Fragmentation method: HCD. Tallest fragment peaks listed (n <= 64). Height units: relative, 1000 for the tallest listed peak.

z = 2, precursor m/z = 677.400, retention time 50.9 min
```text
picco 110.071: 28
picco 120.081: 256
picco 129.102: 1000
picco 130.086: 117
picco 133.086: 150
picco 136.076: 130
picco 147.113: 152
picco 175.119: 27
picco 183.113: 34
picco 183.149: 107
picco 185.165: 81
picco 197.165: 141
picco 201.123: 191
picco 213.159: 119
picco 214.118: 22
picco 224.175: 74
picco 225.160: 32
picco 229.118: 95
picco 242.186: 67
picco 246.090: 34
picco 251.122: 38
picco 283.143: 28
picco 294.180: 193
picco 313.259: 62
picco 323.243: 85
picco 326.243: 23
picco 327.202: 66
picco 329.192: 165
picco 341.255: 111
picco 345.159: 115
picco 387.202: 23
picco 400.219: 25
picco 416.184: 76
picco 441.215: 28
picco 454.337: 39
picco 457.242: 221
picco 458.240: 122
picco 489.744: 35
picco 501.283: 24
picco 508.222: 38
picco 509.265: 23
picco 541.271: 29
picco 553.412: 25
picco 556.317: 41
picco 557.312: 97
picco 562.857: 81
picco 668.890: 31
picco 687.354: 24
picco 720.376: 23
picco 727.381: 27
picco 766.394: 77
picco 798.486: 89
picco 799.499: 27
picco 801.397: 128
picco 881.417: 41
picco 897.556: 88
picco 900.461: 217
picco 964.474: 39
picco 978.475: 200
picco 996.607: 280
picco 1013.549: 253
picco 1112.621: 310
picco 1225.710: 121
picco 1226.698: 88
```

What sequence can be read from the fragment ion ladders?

Converting the precursor at m/z 677.400 (2+) to neutral mass gives 1352.785 Da.

y-ion series, C-terminus onward, starting at 19.018 (water plus a proton):
y1 147.113: +128.095 = K
y2 294.180: +147.067 = F
y3 457.242: +163.062 = Y
y4 556.317: +99.075 = V
y5 687.354: +131.037 = M
y6 801.397: +114.043 = N
y7 900.461: +99.064 = V
y8 1013.549: +113.088 = L/I
y9 1112.621: +99.072 = V
y10 1225.710: +113.089 = L/I
What remains between the final y ion and the whole peptide (MH+)? 128.08 = K

b ions read from the N-terminal end; the starting point is a proton (1.007):
b2 242.186: +241.179 = perhaps K + L/I (order unknown)
b3 341.255: +99.069 = V
b4 454.337: +113.082 = L/I
b5 553.412: +99.075 = V
b7 798.486: +245.074 = perhaps M + N (order unknown)
b8 897.556: +99.070 = V
From the last b ion to the whole peptide (MH+ - H2O): 438.23 = a gap, left open

The peptide comes out as KLVLVNMVYFK, calculated mass 1352.789 Da. Telling L from I takes more than these masses.

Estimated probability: 99%
Ions assigned: imm F 120.081, y_1-H2O 129.102, y_1-NH3 130.086, imm Y 136.076, y_1 147.113, int. LV-CO 185.165, int. LV 213.159, int. VN 214.118, b_2-H2O 224.175, b_2-NH3 225.160, b_2 242.186, int. NM 246.090, y_2 294.180, a_3 313.259, b_3-H2O 323.243, int. LVL 326.243, int. LVN 327.202, b_3 341.255, int. VNM 345.159, b_4 454.337, y_3 457.242, int. LVNM 458.240, int. NMVY 508.222, b_5 553.412, y_4 556.317, parent-NH3++ 668.890, y_5 687.354, b_7 798.486, y_6 801.397, b_8 897.556, y_7 900.461, y_8 1013.549, y_9 1112.621, y_10 1225.710